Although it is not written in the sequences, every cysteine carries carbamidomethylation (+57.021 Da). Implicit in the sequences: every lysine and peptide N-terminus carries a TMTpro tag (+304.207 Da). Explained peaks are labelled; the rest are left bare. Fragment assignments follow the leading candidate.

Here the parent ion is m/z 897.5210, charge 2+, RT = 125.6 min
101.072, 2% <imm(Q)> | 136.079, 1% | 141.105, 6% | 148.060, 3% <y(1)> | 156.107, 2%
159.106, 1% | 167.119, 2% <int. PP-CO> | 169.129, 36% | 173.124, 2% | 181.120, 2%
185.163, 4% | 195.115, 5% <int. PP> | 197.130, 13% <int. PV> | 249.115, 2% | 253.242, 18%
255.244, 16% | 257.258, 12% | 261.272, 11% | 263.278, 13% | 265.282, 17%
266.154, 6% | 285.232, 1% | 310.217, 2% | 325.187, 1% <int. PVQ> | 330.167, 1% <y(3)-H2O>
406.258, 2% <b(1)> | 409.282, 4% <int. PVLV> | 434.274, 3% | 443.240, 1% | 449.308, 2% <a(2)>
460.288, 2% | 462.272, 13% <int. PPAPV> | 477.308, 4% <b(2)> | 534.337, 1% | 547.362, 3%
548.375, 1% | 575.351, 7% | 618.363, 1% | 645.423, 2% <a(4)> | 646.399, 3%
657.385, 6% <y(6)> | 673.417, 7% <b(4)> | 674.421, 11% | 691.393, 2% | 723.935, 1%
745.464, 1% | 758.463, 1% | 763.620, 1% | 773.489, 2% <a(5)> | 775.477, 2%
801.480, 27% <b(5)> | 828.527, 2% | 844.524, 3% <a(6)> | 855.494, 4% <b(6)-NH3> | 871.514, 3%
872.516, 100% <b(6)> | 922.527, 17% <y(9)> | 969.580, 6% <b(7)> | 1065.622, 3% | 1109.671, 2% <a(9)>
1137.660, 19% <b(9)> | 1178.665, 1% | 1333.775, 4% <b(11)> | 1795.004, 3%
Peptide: TAPVQAPPAPVLVTE
Match confidence: 99%
Modified residues: only the fixed ones | Elemental formula: C76[13C]7H137N17[15N]2O24 | Matched intensity: 55% | Cleavages seen: 9 of 14 | Measured neutral mass: 1793.027 Da | Specificity: one end was not made by the enzyme | Residues the ladder does not order: P3-V4, P8-A9, P10-V11, L12-T14

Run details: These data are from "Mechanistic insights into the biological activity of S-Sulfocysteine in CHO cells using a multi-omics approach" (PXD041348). Species sampled: Cricetulus griseus. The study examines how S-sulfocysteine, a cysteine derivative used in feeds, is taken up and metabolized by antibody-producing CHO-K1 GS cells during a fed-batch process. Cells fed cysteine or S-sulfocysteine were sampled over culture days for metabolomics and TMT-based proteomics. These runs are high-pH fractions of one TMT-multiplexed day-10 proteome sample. Conditions of this sample: run type: fraction series; strain: CHO-K1 GS; material: cells; extract: tryptic peptides, high pH reversed-phase fraction; fraction: fraction 2. The proteins underwent trypsin digestion. Run on timsTOF Pro.